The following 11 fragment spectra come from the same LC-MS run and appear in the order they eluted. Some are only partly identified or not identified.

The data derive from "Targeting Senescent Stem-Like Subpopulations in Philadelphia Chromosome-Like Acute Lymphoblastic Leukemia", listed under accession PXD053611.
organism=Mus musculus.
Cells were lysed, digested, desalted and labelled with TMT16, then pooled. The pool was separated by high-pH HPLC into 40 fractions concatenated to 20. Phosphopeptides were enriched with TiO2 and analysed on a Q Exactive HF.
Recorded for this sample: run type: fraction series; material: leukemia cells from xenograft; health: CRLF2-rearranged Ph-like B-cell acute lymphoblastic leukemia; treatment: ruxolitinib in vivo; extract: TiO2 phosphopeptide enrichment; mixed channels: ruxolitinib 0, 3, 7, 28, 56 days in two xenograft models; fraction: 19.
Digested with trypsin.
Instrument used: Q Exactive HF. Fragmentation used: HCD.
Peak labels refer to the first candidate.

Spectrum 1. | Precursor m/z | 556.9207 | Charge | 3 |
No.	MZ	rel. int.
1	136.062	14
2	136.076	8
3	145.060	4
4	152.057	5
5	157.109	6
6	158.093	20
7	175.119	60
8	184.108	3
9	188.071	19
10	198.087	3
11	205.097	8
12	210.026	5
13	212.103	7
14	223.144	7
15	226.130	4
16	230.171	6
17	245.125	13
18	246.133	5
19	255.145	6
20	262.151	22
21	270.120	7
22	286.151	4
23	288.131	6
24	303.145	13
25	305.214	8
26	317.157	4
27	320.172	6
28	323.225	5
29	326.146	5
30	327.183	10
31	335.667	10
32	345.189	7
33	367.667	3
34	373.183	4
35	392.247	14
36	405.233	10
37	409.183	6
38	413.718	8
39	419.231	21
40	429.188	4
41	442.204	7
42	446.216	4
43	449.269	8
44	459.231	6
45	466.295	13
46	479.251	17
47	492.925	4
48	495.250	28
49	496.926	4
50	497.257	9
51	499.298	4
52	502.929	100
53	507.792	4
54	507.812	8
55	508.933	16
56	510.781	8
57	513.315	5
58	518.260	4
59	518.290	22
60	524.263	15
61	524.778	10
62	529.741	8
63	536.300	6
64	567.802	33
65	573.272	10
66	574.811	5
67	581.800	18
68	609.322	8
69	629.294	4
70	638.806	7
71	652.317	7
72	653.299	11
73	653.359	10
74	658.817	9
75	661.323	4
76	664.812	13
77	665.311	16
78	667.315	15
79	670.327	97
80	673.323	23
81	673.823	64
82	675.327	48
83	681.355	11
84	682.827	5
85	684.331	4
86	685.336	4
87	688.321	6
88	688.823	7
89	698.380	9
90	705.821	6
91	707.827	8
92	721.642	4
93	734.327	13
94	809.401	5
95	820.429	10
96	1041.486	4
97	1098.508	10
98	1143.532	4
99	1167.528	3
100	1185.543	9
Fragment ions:
175.12	y(1)
262.15	y(2)
409.18	y(3)
205.10	y(3)++
734.33	y(6)
367.67	y(6)++
392.25	b(1)
449.27	b(2)
157.11	y(1)-H2O
158.09	y(1)-NH3
245.13	y(2)-NH3
345.19	y(3)-CH4SO
459.23	y(4)-CH4SO
573.27	y(5)-CH4SO
670.33	y(6)-CH4SO
335.67	y(6)-CH4SO++
518.29	b(3)-H3PO4
681.36	b(4)-H3PO4
419.23	b(5)-H3PO4++
524.78	b(7)-H3PO4++
581.80	b(8)-H3PO4++
524.26	parent-H3PO4+++
326.15	int PNN
136.08	Y immonium
305.21	whole tag
Suggested sequence: (tmtpro)-SGS(ph)YRPNNM(ox)SR
Confidence: 99%
Chemical formula: C58[13C]7H107N20[15N]2O25PS
Cleavages seen: 6 of 10
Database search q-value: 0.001

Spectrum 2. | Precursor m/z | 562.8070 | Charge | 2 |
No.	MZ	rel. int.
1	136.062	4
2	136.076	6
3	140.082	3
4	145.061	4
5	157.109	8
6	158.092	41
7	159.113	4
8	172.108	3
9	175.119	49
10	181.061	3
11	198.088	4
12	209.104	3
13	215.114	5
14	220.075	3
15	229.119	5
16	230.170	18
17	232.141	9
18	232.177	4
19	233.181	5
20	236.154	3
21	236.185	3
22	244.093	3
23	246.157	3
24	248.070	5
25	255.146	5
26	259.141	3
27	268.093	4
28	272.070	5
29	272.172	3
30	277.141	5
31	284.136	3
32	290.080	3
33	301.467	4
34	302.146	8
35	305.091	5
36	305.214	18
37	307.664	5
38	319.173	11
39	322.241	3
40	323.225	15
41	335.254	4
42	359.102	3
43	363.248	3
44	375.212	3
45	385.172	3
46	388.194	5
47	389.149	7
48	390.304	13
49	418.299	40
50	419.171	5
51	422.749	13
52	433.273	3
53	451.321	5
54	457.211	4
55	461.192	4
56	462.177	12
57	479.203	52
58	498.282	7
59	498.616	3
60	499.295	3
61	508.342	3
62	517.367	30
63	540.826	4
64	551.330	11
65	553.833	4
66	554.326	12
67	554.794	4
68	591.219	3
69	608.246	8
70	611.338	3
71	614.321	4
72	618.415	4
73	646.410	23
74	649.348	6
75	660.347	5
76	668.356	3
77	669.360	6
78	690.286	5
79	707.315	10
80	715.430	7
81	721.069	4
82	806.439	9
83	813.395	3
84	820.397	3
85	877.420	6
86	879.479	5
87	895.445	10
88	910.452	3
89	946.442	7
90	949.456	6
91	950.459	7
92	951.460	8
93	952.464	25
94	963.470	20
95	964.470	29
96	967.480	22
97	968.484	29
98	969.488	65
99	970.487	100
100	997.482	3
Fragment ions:
175.12	y(1)
232.14	y(2)
319.17	y(3)
479.20	y(4)
608.25	y(5)
707.32	y(6)
418.30	b(1)
517.37	b(2)
646.41	b(3)
806.44	b(4)
157.11	y(1)-H2O
158.09	y(1)-NH3
215.11	y(2)-NH3
302.15	y(3)-NH3
461.19	y(4)-H2O
462.18	y(4)-NH3
591.22	y(5)-NH3
690.29	y(6)-NH3
390.30	a(1)
618.42	a(3)
305.09	int C(cam)SG
389.15	int VEC(cam)
305.21	whole tag
Suggested sequence: (tmtpro)-LVEC(cam)SGR
Confidence: 99%
Chemical formula: C40[13C]7H82N12[15N]2O15S
Cleavages seen: 6 of 6
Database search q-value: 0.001

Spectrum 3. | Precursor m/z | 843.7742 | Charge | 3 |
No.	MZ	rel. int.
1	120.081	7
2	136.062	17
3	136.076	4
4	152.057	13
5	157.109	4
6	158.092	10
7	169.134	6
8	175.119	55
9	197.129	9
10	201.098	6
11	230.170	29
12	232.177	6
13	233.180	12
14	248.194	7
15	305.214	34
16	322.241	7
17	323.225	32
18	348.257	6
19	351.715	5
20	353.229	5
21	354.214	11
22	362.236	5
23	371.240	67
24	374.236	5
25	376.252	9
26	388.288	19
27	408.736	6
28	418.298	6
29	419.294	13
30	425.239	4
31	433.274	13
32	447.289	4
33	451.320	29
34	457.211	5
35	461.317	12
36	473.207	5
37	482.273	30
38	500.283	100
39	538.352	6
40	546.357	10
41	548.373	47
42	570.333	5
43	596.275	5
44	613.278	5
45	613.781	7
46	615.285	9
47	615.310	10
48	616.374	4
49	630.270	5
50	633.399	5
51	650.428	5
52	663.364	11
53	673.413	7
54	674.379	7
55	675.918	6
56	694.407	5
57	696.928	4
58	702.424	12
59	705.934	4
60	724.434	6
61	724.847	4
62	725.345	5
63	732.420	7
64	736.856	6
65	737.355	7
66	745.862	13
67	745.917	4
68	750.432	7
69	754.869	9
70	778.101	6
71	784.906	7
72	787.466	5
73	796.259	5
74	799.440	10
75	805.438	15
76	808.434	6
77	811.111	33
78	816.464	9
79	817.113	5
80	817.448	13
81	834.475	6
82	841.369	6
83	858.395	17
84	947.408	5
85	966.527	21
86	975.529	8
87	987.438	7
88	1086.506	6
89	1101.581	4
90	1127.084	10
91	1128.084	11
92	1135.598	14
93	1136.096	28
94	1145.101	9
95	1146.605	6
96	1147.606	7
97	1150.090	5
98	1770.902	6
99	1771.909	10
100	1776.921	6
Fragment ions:
175.12	y(1)
371.24	y(3)
500.28	y(4)
615.31	y(5)
858.40	y(7)
987.44	y(8)
1086.51	y(9)
808.43	y(11)++
461.32	b(1)
633.40	b(3)
157.11	y(1)-H2O
158.09	y(1)-NH3
353.23	y(3)-H2O
354.21	y(3)-NH3
482.27	y(4)-H2O
841.37	y(7)-NH3
616.37	b(3)-NH3
702.42	b(4)-H3PO4
351.72	b(4)-H3PO4++
816.46	b(5)-H3PO4
408.74	b(5)-H3PO4++
673.41	b(7)-H3PO4++
787.47	b(9)-H3PO4++
966.53	b(12)-H3PO4++
811.11	parent-H3PO4+++
305.21	whole tag
Suggested sequence: (tmtpro)-RTAS(ph)NPK(tmtpro)VENEDEPVR
Confidence: 98%
Chemical formula: C91[13C]14H176N27[15N]4O38P
Cleavages seen: 10 of 15
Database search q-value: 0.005

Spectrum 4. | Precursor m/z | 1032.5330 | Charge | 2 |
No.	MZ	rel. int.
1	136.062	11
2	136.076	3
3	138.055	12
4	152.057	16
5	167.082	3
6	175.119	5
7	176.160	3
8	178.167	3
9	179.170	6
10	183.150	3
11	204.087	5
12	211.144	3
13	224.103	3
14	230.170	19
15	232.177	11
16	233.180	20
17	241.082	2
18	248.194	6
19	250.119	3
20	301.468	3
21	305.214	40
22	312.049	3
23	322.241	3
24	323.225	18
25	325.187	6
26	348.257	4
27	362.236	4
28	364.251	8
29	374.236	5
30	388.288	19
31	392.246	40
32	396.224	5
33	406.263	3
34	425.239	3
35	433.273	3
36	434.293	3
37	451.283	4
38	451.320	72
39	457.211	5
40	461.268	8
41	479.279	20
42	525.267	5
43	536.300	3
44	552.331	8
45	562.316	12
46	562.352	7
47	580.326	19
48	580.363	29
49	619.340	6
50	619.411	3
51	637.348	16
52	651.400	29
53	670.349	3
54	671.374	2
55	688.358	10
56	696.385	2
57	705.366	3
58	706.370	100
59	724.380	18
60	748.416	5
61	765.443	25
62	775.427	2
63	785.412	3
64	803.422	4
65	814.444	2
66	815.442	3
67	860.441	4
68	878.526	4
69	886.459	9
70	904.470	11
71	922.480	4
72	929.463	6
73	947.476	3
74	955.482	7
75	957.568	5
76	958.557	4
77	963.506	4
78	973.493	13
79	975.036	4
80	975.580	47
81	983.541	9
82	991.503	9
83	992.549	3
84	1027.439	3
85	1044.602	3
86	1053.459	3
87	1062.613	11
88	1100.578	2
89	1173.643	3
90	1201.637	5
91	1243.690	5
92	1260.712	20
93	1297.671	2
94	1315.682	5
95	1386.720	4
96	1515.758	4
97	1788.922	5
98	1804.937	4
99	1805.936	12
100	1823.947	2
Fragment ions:
451.32	y(1)
580.36	y(2)
651.40	y(3)
765.44	y(4)
878.53	y(5)
975.58	y(6)
1062.61	y(7)
1260.71	y(9)
392.25	b(1)
479.28	b(2)
580.33	b(3)
637.35	b(4)
434.29	y(1)-NH3
562.35	y(2)-H2O
748.42	y(4)-NH3
957.57	y(6)-H2O
958.56	y(6)-NH3
1044.60	y(7)-H2O
1243.69	y(9)-NH3
461.27	b(2)-H2O
562.32	b(3)-H2O
619.34	b(4)-H2O
706.37	b(5)-H3PO4
803.42	b(6)-H3PO4
904.47	b(7)-H3PO4
991.50	b(8)-H3PO4
1201.64	b(10)-H3PO4
1315.68	b(11)-H3PO4
1386.72	b(12)-H3PO4
1515.76	b(13)-H3PO4
364.25	a(1)
451.28	a(2)
552.33	a(3)
983.54	parent-H3PO4++
183.15	int PI-CO
211.14	int PI
325.19	int PIN
396.22	int PINA
525.27	int PINAE
305.21	whole tag
Suggested sequence: (tmtpro)-SSTGS(ph)PTSPINAEK(tmtpro)
Confidence: 80%
Next best: (tmtpro)-SSTGSPTS(ph)PINAEK(tmtpro) 15%

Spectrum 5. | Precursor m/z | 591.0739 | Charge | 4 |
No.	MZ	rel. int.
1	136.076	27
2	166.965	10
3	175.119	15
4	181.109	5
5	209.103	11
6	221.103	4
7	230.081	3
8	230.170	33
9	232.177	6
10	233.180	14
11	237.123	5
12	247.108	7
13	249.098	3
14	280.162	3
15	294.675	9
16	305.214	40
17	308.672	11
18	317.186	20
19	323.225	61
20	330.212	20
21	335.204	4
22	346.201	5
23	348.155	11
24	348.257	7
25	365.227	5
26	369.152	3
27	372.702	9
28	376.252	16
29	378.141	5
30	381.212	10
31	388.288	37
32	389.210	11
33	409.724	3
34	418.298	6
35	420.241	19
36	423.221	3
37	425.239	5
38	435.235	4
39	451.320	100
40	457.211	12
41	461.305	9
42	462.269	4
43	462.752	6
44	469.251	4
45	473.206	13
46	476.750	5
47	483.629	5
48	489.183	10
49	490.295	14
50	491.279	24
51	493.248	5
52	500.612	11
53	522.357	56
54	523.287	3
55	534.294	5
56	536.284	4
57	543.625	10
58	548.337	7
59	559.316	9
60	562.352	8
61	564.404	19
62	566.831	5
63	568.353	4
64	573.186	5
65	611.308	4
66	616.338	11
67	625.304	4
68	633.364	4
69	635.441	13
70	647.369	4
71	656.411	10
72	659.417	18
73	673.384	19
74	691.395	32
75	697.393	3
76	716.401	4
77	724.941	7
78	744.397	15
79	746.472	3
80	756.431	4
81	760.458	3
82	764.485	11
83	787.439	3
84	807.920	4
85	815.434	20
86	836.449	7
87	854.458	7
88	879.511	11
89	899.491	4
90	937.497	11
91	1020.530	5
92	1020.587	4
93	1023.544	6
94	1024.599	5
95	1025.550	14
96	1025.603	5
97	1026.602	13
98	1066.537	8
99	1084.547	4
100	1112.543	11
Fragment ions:
451.32	y(1)
564.40	y(2)
635.44	y(3)
764.49	y(4)
879.51	y(5)
656.41	y(6)++
724.94	y(7)++
483.63	y(7)+++
760.46	y(8)++
376.25	b(1)
490.30	b(2)
746.47	y(4)-H2O
559.32	b(3)-H3PO4
616.34	b(4)-H3PO4
744.40	b(5)-H3PO4
815.43	b(6)-H3PO4
476.75	b(7)-H3PO4++
348.26	a(1)
756.43	int AHK(tmtpro)D
305.21	whole tag
Suggested sequence: (tmtpro)-ANS(ph)GQAHK(tmtpro)DEALK(tmtpro)
Confidence: 99%
Chemical formula: C80[13C]21H169N22[15N]6O33P
Cleavages seen: 10 of 12
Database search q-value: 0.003

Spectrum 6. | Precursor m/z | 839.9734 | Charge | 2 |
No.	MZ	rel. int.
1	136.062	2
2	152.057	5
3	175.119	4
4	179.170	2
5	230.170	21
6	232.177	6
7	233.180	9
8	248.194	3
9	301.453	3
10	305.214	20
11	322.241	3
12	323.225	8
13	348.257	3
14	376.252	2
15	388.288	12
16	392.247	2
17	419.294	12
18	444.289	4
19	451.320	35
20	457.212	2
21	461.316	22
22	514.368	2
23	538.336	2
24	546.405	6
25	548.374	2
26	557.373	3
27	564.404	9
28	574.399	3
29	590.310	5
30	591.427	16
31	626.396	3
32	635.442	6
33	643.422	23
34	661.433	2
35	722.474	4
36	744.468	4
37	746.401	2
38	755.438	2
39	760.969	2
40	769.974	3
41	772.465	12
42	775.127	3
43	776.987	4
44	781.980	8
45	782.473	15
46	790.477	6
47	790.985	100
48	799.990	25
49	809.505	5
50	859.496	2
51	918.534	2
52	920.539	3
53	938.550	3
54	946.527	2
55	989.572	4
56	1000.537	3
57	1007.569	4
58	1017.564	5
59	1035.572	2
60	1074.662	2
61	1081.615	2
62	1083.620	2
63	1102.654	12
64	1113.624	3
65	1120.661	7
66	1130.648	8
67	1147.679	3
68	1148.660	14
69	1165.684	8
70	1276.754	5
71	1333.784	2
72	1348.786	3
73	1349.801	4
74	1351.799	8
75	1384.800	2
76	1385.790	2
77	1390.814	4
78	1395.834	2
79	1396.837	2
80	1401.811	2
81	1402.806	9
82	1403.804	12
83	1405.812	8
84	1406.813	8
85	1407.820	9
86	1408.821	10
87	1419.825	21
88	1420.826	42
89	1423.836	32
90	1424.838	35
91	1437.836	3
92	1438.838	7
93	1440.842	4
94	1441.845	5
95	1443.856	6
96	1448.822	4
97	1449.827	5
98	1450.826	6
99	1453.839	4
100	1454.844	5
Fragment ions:
451.32	y(1)
564.40	y(2)
635.44	y(3)
722.47	y(4)
809.51	y(5)
938.55	y(6)
461.32	b(1)
574.40	b(2)
920.54	y(6)-H2O
1007.57	y(7)-H3PO4
1120.66	y(8)-H3PO4
557.37	b(2)-NH3
643.42	b(3)-H3PO4
772.47	b(4)-H3PO4
859.50	b(5)-H3PO4
946.53	b(6)-H3PO4
1017.56	b(7)-H3PO4
1130.65	b(8)-H3PO4
546.41	a(2)
790.99	parent-H3PO4++
305.21	whole tag
Suggested sequence: (tmtpro)-RLS(ph)ESSALK(tmtpro)
Confidence: 75%
Next best: (tmtpro)-RLSES(ph)SALK(tmtpro) 20%

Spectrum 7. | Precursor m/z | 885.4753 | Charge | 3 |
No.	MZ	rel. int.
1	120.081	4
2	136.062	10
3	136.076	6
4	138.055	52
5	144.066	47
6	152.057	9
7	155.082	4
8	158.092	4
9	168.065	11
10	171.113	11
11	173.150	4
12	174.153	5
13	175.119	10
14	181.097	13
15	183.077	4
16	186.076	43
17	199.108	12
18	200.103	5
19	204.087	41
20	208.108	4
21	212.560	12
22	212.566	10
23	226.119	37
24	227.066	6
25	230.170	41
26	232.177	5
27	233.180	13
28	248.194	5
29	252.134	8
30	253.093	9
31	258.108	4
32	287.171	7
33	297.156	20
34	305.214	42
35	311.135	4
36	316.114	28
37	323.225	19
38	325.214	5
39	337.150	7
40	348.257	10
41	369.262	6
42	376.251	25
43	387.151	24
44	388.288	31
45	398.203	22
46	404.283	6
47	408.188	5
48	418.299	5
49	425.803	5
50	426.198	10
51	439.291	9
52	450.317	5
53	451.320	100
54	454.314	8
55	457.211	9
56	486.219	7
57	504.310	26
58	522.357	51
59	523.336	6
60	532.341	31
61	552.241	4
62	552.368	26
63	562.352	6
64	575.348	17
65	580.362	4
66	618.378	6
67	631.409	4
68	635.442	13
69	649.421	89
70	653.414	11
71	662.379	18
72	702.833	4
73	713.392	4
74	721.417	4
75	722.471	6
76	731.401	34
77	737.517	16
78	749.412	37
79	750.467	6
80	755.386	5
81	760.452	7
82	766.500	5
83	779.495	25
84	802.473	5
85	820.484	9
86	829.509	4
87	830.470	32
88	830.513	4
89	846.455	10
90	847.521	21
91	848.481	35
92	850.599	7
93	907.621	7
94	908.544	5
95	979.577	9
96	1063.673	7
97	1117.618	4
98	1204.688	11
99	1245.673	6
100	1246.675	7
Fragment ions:
451.32	y(1)
552.37	y(2)
649.42	y(3)
325.21	y(3)++
750.47	y(4)
847.52	y(5)
737.52	b(1)
369.26	b(1)++
850.60	b(2)
425.80	b(2)++
907.62	b(3)
454.31	b(3)++
631.41	y(3)-H2O
829.51	y(5)-H2O
1063.67	b(5)-H3PO4
532.34	b(5)-H3PO4++
305.21	whole tag
Suggested sequence: (tmtpro)-K(tmtpro)LGSS(ph)PTSSC(cam)NPTPTK(tmtpro)
Confidence: 80%
Next best: (tmtpro)-K(tmtpro)LGS(ph)SPTSSC(cam)NPTPTK(tmtpro) 15%

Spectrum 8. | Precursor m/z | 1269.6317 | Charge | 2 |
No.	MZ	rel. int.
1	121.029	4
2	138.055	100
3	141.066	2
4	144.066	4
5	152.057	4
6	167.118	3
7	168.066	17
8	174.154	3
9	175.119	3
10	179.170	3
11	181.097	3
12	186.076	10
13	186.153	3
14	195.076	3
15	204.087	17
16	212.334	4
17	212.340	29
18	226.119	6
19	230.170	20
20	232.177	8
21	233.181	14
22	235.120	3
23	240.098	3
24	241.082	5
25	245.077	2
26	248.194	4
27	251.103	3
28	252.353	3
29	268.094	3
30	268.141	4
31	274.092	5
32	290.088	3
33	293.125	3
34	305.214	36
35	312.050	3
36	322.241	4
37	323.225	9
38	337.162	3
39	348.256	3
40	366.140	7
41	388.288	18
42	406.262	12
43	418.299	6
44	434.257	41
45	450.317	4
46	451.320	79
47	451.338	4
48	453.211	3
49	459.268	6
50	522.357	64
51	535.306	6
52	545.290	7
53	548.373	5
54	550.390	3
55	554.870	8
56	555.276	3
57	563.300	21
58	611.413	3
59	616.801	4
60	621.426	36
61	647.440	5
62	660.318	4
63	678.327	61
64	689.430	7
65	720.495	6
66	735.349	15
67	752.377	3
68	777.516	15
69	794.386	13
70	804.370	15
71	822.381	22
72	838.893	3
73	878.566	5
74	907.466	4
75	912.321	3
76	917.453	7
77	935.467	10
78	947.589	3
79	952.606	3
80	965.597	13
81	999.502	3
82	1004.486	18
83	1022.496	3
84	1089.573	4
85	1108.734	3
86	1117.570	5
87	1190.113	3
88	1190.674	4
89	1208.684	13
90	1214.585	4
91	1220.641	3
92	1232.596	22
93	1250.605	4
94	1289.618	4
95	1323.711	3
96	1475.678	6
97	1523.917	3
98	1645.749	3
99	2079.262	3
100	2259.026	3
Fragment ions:
451.32	y(1)
522.36	y(2)
621.43	y(3)
720.50	y(4)
777.52	y(5)
878.57	y(6)
965.60	y(7)
1208.68	y(10)
1323.71	y(11)
434.26	b(1)
563.30	b(2)
678.33	b(3)
735.35	b(4)
822.38	b(5)
935.47	b(6)
947.59	y(7)-H2O
1190.67	y(10)-H2O
545.29	b(2)-H2O
660.32	b(3)-H2O
804.37	b(5)-H2O
917.45	b(6)-H2O
1004.49	b(7)-H3PO4
1117.57	b(8)-H3PO4
1232.60	b(9)-H3PO4
1289.62	b(10)-H3PO4
1475.68	b(12)-H3PO4
406.26	a(1)
535.31	a(2)
794.39	a(5)
907.47	a(6)
1220.64	parent-H3PO4++
245.08	int ED
305.21	whole tag
Suggested sequence: (tmtpro)-EEDGSLS(ph)LDGADSTGVVAK(tmtpro)
Confidence: 99%
Chemical formula: C91[13C]14H175N22[15N]4O43P
Cleavages seen: 15 of 18
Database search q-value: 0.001

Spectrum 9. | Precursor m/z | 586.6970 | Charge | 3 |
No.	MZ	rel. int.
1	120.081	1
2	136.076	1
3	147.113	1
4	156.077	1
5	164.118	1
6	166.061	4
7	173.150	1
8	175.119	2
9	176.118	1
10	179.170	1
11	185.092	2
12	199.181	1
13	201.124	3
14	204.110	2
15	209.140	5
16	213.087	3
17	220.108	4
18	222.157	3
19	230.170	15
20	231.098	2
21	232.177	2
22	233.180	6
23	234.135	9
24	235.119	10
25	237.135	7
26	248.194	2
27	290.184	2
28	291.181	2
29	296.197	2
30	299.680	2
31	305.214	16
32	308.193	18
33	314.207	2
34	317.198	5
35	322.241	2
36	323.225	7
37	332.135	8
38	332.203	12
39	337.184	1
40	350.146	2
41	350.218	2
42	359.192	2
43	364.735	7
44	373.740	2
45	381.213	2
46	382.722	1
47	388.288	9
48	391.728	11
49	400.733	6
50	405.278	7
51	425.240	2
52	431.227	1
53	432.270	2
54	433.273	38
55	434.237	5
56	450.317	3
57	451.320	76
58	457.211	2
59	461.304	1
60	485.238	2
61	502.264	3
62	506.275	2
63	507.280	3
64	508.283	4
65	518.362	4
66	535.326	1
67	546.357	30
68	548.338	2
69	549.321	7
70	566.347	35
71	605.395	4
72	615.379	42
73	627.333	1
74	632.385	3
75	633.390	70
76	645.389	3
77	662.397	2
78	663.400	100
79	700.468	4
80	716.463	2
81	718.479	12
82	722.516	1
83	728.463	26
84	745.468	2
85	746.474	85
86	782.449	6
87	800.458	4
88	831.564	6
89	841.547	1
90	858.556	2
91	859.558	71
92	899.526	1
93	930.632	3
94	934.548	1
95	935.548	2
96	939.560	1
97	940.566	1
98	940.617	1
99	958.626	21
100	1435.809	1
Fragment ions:
451.32	y(1)
566.35	y(2)
663.40	y(3)
332.20	y(3)++
800.46	y(4)
400.73	y(4)++
899.53	y(5)
433.27	b(1)
546.36	b(2)
633.39	b(3)
746.47	b(4)
859.56	b(5)
958.63	b(6)
548.34	y(2)-H2O
549.32	y(2)-NH3
645.39	y(3)-H2O
782.45	y(4)-H2O
391.73	y(4)-H2O++
615.38	b(3)-H2O
728.46	b(4)-H2O
841.55	b(5)-H2O
940.62	b(6)-H2O
405.28	a(1)
518.36	a(2)
605.40	a(3)
718.48	a(4)
831.56	a(5)
930.63	a(6)
185.09	int PD-CO
201.12	int LS
209.14	int VH-CO
213.09	int PD
235.12	int HP
237.14	int VH
296.20	int LSI-H2O
314.21	int LSI
350.15	int HPD
350.22	int LVH
305.21	whole tag
Suggested sequence: (tmtpro)-QLSILVHPDK(tmtpro)
Confidence: 99%
Chemical formula: C68[13C]14H138N16[15N]4O21
Cleavages seen: 9 of 9
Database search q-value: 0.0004

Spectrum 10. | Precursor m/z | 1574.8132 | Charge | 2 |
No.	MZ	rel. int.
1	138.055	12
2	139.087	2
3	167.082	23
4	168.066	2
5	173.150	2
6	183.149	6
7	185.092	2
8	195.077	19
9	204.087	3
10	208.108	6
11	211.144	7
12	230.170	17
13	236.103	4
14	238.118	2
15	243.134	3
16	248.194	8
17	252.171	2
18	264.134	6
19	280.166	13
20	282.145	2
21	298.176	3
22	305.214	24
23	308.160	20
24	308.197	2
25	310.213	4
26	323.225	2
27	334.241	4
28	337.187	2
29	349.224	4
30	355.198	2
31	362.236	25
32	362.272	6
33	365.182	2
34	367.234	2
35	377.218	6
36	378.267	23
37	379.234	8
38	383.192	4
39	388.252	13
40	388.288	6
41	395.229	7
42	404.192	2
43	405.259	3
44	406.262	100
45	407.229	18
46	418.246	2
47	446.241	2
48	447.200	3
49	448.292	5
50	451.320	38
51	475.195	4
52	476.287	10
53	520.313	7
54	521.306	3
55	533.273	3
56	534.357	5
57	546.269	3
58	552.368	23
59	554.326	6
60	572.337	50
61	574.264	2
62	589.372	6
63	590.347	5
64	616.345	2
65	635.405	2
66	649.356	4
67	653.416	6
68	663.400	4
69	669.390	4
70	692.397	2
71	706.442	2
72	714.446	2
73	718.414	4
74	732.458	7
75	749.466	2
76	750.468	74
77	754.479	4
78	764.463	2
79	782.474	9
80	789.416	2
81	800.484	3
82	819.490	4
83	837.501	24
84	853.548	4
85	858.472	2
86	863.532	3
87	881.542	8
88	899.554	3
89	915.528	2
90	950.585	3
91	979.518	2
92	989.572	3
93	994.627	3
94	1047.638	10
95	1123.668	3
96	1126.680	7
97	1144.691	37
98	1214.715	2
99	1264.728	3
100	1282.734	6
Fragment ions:
451.32	y(1)
552.37	y(2)
653.42	y(3)
750.47	y(4)
837.50	y(5)
950.59	y(6)
1047.64	y(7)
1144.69	y(8)
406.26	b(1)
590.35	b(3)
800.48	b(5)
534.36	y(2)-H2O
635.41	y(3)-H2O
732.46	y(4)-H2O
819.49	y(5)-H2O
1126.68	y(8)-H2O
572.34	b(3)-H2O
669.39	b(4)-H2O
782.47	b(5)-H2O
378.27	a(1)
167.08	int PS-H2O
183.15	int PL-CO
185.09	int PS
211.14	int PL
243.13	int LE
264.13	int PSP-H2O
280.17	int SPL-H2O
282.15	int PSP
298.18	int SPL
308.20	int PPL
395.23	int PSPL
475.20	int S(ph)PPL
305.21	whole tag
Suggested sequence: (tmtpro)-TPSPLALEDT(ph)VELSS(ph)PPLSPTTK(tmtpro)
Confidence: 45%
Next best: (tmtpro)-TPS(ph)PLALEDTVELSS(ph)PPLSPTTK(tmtpro) 20%; (tmtpro)-TPSPLALEDTVELS(ph)S(ph)PPLSPTTK(tmtpro) 15%

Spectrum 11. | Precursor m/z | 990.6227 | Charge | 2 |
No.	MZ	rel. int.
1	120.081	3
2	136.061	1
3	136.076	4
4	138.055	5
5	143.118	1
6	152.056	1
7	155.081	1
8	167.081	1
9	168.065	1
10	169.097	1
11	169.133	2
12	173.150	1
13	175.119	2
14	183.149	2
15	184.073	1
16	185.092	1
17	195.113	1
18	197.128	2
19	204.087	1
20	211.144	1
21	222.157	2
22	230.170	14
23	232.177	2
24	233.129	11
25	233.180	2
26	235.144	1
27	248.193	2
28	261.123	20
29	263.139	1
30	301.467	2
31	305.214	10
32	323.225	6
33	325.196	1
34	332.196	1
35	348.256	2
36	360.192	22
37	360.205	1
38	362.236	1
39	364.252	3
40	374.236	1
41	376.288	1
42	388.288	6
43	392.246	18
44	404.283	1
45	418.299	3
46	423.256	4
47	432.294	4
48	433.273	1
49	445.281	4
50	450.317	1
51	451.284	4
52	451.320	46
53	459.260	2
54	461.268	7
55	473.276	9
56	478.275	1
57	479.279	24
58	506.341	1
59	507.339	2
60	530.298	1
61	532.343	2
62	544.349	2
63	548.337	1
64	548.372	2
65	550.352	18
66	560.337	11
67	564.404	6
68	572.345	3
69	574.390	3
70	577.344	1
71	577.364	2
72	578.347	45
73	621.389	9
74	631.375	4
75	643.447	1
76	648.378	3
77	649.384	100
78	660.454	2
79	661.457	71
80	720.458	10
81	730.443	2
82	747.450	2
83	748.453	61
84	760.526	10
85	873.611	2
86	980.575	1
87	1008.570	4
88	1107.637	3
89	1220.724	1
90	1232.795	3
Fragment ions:
451.32	y(1)
564.40	y(2)
661.46	y(3)
760.53	y(4)
873.61	y(5)
1232.80	y(8)
392.25	b(1)
479.28	b(2)
578.35	b(3)
649.38	b(4)
748.45	b(5)
1008.57	b(7)
1107.64	b(8)
1220.72	b(9)
643.45	y(3)-H2O
461.27	b(2)-H2O
560.34	b(3)-H2O
631.38	b(4)-H2O
730.44	b(5)-H2O
364.25	a(1)
451.28	a(2)
550.35	a(3)
621.39	a(4)
720.46	a(5)
980.58	a(7)
169.13	int VP-CO
183.15	int PL-CO
197.13	int VP
211.14	int PL
233.13	int PY-CO
235.14	int YV-CO
261.12	int PY
263.14	int YV
360.19	int VPY
459.26	int VPYV
473.28	int PYVI
572.35	int PYVIV
136.08	Y immonium
305.21	whole tag
Suggested sequence: (tmtpro)-SSVAVPYVIVPLK(tmtpro)
Confidence: 99%
Chemical formula: C82[13C]14H160N16[15N]4O23
Cleavages seen: 11 of 12
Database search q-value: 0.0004